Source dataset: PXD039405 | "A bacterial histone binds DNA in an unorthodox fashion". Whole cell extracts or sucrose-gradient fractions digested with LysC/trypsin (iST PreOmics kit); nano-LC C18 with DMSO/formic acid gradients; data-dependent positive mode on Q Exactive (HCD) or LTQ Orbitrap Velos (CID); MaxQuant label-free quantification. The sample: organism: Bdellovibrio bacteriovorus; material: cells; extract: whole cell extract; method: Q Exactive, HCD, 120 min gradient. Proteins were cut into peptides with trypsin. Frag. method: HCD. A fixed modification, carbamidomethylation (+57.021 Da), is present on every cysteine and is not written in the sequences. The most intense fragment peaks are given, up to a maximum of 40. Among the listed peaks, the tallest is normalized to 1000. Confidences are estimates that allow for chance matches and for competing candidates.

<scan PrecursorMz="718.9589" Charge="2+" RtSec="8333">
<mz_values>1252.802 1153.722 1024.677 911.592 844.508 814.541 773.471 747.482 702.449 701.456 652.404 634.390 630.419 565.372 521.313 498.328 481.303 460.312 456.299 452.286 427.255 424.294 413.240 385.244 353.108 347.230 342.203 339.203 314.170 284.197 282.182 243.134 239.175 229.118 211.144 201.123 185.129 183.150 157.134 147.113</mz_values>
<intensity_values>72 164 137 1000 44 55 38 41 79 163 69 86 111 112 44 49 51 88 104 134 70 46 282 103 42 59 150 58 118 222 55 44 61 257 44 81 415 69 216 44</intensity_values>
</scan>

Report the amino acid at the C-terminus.
K, lysine.

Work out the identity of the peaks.
147.11 [y1 +K], 347.23 [y3 +SL], 460.31 [y4 +L], 630.42 [y6 +GL], 701.46 [y7 +A], 814.54 [y8 +I], 911.59 [y9 +P], 456.30 [y9 2+], 1024.68 [y10 +L], 1153.72 [y11 +E], 185.13 [b2 +AL], 284.20 [b3 +V], 413.24 [b4 +E], 157.13 [a2], 385.24 [a4], 183.15 [internal LP-CO], 201.12 [internal LS], 211.14 [internal LP], 229.12 [internal VE], 243.13 [internal EL], 282.18 [internal PIA], 339.20 [internal PIAG], 342.20 [internal LVE], 452.29 [internal PIAGL], 565.37 [internal PIAGLL]

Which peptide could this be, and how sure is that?
ALVELPIAGLLSLK, probability 99%

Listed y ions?
y1, y3, y4, y6, y7, y8, y9, y10 and y11.